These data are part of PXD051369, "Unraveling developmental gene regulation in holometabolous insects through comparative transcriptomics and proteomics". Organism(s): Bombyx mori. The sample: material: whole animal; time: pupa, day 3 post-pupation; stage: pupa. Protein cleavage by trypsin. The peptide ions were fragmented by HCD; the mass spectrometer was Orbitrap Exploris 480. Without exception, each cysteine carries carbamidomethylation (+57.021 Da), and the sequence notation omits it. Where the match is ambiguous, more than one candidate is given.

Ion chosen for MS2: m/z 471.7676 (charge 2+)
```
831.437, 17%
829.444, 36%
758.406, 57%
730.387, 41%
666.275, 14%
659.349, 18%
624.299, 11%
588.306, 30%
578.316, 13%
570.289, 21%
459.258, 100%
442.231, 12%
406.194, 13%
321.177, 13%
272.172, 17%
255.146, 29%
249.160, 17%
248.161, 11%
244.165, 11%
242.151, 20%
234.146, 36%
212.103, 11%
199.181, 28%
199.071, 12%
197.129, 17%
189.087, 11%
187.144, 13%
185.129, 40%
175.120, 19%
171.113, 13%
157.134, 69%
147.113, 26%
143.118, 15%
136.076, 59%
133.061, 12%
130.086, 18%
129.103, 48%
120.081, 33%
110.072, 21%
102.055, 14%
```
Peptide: LAGLEPNTK
Confidence in the match: confident
Calculated monoisotopic mass: 941.5182 Da | Measured neutral mass: 941.521 Da | Order not shown by the fragments: P6-N7
Assigned peaks: 102.055 -> immonium E; 129.103 -> y1-H2O; 130.086 -> y1-NH3; 143.118 -> int. GL-CO; 147.113 -> y1; 157.134 -> a2; 171.113 -> int. GL; 185.129 -> b2; 212.103 -> int. PN; 242.151 -> b3; 248.161 -> y2; 442.231 -> y4-NH3; 459.258 -> y4; 570.289 -> y5-H2O; 588.306 -> y5; 758.406 -> y7; 829.444 -> y8